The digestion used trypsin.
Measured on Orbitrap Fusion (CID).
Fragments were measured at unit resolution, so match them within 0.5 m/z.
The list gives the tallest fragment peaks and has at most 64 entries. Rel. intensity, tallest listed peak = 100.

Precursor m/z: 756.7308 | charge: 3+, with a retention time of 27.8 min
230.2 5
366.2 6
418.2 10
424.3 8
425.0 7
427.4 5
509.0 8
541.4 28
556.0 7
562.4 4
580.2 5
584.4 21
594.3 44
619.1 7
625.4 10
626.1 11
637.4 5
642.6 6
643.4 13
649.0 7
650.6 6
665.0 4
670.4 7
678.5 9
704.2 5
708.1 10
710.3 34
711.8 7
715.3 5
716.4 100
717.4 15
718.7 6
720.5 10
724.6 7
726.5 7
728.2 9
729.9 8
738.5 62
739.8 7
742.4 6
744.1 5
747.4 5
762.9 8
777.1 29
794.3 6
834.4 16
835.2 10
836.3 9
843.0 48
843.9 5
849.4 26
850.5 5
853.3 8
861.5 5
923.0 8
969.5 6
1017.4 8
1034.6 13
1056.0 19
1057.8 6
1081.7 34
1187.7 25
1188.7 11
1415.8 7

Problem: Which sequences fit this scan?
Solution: (+229.16)-GHC(+57.02)PPAPAK(+42.01)PMHPENK(+229.16) (99%)

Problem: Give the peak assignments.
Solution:
- y4, 716.4
- y13++, 843.0
- b9++, 594.3
- y10++, 710.3
- y7, 1081.7
- b12++, 777.1
- y7++, 541.4
- b6, 849.4
- b9, 1187.7
- b3, 584.4
- y4 iso1, 717.4
- b9 iso1, 1188.7
- y8+++, 418.2
- b2, 424.3
- y14++, 923.0
- b11, 1415.8
- y5++, 427.4
- b6 iso1, 850.5

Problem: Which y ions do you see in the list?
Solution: y4, y5, y7, y8, y10, y13 and y14.